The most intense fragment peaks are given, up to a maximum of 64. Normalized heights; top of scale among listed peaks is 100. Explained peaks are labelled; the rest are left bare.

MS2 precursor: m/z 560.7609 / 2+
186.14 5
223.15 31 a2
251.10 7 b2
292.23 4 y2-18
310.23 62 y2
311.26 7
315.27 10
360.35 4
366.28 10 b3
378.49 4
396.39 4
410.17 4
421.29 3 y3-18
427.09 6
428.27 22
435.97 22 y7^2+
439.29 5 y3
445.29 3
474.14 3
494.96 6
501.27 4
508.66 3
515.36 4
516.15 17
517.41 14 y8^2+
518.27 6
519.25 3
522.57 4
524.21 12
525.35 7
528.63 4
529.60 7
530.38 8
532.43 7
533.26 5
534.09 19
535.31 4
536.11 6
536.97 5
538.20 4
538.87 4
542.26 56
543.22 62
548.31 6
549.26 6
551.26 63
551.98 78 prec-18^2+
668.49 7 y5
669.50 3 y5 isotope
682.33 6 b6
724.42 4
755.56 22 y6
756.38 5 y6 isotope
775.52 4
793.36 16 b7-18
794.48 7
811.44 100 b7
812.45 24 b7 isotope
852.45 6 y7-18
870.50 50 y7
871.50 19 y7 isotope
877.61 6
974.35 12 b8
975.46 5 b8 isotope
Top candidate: SYDSTKEYK
How sure: very high, 99%
Modified residues: none | Chemical formula: C49H73N11O19 | Monoisotopic mass: 1119.5084 Da | Share of listed intensity explained: 55% | Backbone bonds with an ion: 7 of 8 | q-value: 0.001 | Order not fixed by the main ion series: T5-K6

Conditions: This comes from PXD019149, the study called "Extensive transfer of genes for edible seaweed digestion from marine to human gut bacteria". The sample comes from Bacteroides thetaiotaomicron. The sample: strain: 3731. Protease: trypsin. The instrument in this experiment was LTQ Orbitrap Classic. Fragment masses are of low resolution, good to about 0.5 m/z.